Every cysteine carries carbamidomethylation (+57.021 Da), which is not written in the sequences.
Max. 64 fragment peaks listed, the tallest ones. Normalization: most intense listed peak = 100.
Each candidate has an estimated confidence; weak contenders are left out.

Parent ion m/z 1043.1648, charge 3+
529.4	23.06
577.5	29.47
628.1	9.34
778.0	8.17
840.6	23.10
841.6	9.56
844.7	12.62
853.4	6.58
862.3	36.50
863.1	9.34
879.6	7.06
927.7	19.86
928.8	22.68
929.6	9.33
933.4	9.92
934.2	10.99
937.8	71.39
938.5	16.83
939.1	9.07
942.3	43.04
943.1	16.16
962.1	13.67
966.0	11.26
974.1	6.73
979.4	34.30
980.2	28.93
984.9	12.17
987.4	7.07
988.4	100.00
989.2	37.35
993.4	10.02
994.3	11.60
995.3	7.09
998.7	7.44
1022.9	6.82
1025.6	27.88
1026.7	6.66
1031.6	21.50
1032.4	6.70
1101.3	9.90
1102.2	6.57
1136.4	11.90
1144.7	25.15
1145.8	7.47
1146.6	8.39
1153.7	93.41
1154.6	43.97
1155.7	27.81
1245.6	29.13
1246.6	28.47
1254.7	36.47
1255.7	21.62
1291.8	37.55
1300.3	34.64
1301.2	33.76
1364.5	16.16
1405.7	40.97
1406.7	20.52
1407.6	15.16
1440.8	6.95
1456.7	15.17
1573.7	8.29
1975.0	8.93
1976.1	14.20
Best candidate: AFQFVETHGEVCPANWTPESPTIKPSPT [90%]
PTMs: only the fixed ones | Molecular formula: C141H207N35O44S | Matched intensity: 57% | Bonds covered: 11 of 27 | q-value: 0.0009 | Neutral mass: 3126.473 Da | Termini: one end was not made by the enzyme | Order not shown by the fragments: A1-E10, P13-A14, P18-E19, P21-I23, P25-T28
Peak annotations:
- y5, 529.4
- y11²⁺, 577.5
- y12²⁺, 628.1
- y14²⁺, 778.0
- y8, 840.6
- y8+i, 841.6
- b15²⁺, 844.7
- y16²⁺, 862.3
- b16²⁺, 937.8
- y17²⁺ or b25³⁺, 942.3
- b17²⁺, 988.4
- b19²⁺, 1101.3
- b10, 1146.6
- y11, 1153.7
- y11+i, 1154.6
- b11, 1245.6
- b11+i, 1246.6
- y12, 1254.7
- y12+i, 1255.7
- b23²⁺, 1300.3
- b24²⁺, 1364.5
- b12, 1405.7
- b12+i, 1406.7
- y13, 1440.8
- b14, 1573.7
- b17, 1975.0

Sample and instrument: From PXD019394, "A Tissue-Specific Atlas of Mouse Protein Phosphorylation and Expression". Taxon: Mus musculus. Conditions of this sample: run type: fraction series; material: brain; extract: whole proteome, in-gel tryptic digest; fraction: 11. Digestion: trypsin. Tandem mass spectra were obtained on LTQ Orbitrap by means of CID fragmentation. Fragment tolerance: 0.5 m/z.